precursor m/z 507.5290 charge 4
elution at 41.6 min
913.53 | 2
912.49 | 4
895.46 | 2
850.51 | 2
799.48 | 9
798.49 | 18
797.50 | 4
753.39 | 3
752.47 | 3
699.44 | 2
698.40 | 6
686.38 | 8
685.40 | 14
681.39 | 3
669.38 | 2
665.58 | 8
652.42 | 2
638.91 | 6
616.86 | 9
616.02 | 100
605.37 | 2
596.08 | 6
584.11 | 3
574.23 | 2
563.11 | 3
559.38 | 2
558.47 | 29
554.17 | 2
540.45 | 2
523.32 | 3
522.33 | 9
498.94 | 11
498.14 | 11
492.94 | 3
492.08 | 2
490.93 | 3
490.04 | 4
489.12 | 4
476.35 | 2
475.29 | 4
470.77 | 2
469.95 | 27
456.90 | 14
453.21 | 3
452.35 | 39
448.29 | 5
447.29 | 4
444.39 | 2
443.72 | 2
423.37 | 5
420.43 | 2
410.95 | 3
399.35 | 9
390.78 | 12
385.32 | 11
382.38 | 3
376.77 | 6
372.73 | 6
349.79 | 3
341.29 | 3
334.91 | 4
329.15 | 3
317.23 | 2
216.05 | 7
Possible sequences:
#1 IKLNDNVDIVGM[Oxidation]RPEIGK, very high
Modified residues: oxidation on M12
Theoretical neutral mass: 2026.0881 Da
Precursor error: -0.6 ppm
Explained intensity: 41%
Order not shown by the fragments: I1-N6, I9-E15, I16-K18
Ions assigned:
y3 317.23
y11^2 616.02
b6 698.40
b7 797.50
b7^2 399.35
b8^2 456.90
b8-NH3 895.46
y8^2 or b4-NH3 452.35
y10^2 or y15^3 558.47

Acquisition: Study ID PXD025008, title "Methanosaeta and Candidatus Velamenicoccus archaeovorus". The sample: run type: fraction series; organism: Methanosaeta and Candidatus Velamenicoccus archaeovorus (enrichment culture); material: cells; medium: methanogenic medium with limonene as carbon source; extract: 10 000 S pellet (10kS cells); fraction: gel slice 02. Protease for the digest: trypsin. These are CID spectra acquired on LTQ Orbitrap Velos. Fragment tolerance: 0.5 m/z.